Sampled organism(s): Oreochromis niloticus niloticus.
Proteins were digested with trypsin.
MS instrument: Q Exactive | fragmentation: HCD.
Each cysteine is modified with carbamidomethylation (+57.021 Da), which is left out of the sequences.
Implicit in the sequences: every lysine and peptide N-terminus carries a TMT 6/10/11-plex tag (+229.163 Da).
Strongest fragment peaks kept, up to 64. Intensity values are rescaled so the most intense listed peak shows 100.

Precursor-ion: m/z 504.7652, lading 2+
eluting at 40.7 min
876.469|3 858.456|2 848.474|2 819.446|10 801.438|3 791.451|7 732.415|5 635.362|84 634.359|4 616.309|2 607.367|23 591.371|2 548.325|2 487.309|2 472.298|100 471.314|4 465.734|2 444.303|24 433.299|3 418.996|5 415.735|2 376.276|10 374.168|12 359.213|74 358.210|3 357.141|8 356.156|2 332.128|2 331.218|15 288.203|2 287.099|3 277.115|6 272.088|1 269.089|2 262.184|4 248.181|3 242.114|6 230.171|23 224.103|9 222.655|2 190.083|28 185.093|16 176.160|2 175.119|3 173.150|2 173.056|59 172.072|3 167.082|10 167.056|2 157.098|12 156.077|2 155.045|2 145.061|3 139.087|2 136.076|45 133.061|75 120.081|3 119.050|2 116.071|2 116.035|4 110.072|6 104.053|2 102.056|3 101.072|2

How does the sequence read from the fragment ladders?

Since the precursor at m/z 504.7652 has charge 2+, its neutral mass is 1007.516 Da.

y ladder (C-terminus first), start = water + proton (19.018):
y1 133.061: +114.043 = N
y2 190.083: +57.022 = G
y3 277.115: +87.032 = S
y4 374.168: +97.053 = P
From the last y ion to the whole peptide (MH+): 634.36 = a gap that this step does not resolve

Starting from a proton (1.007), the b series reads from the N-terminus:
b1 359.213: +358.206 = E with the terminal +229.16
b2 472.298: +113.085 = L/I
b3 635.362: +163.064 = Y
b4 732.415: +97.053 = P
b5 819.446: +87.031 = S
b6 876.469: +57.023 = G
From the final b ion to the whole peptide (MH+ minus water): 114.04 = N

It matches EIYPSGN, which is 1007.513 Da by calculation. The steps do not tell L from I, so the letters chosen there are not shown by the ladders.

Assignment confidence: high
Peak assignments: b2 (472.298), b3 (635.362), y1 (133.061), b1 (359.213), y2-NH3 (173.056), immonium Y (136.076), y2 (190.083), a2 (444.303), tag ion (230.171), a3 (607.367), internal PS (185.093), a1 (331.218), y4 (374.168), internal PS-CO (157.098), internal PS-H2O (167.082), b5 (819.446), internal PSG-H2O (224.103), y4-NH3 (357.141), a5 (791.451), y3 (277.115), internal PSG (242.114), b4 (732.415), y1-NH3 (116.035), immonium E (102.056), internal SG (145.061), b6 (876.469), y2-H2O (172.072), b5-H2O (801.438), y4-H2O (356.156), a6 (848.474), b6-H2O (858.456)